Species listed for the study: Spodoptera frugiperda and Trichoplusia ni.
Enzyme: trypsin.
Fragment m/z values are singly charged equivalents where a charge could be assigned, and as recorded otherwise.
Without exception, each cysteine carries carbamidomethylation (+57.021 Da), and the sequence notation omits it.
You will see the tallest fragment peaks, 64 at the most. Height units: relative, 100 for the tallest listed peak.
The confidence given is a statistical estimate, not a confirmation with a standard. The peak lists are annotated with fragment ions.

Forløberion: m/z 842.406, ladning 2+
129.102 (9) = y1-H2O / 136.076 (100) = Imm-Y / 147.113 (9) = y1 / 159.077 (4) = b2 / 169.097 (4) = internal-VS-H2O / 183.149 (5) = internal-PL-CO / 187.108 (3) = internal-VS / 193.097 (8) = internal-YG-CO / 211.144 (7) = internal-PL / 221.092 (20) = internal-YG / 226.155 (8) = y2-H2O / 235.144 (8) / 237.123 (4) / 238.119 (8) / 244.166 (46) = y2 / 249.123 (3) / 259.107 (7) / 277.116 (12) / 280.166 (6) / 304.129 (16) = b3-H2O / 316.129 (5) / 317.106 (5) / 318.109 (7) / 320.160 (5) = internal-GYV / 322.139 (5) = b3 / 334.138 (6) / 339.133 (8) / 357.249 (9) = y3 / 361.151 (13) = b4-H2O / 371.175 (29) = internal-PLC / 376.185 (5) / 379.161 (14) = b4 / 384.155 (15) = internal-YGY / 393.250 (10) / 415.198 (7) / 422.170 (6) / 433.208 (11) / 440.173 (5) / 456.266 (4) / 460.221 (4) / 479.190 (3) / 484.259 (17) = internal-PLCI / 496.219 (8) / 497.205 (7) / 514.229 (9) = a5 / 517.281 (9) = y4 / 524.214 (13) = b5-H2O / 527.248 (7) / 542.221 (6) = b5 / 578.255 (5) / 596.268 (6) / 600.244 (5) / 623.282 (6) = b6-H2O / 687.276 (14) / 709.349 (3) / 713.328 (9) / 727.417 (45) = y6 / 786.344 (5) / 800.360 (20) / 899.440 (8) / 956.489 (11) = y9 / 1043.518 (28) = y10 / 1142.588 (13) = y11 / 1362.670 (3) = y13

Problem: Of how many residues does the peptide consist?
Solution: Its length is 16 residues.

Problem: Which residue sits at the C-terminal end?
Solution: Lysine (K).

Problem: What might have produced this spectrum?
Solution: GTYGYVSGGDPLCIPK
Conf.: 99%

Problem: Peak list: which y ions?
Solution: y1, y2, y3, y4, y6, y9, y10, y11 and y13.

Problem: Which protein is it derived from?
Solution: Presequence protease, mitochondrial (SFRICE_041661, A0A2H1W6R8, Spodoptera frugiperda), residues 226 to 241 (shared; other genes: 1).

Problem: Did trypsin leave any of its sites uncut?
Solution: Count: 0.

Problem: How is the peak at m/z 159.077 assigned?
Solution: You are looking at b2 at m/z 159.077, which corresponds to the first 2 residues (GT), charge 1+.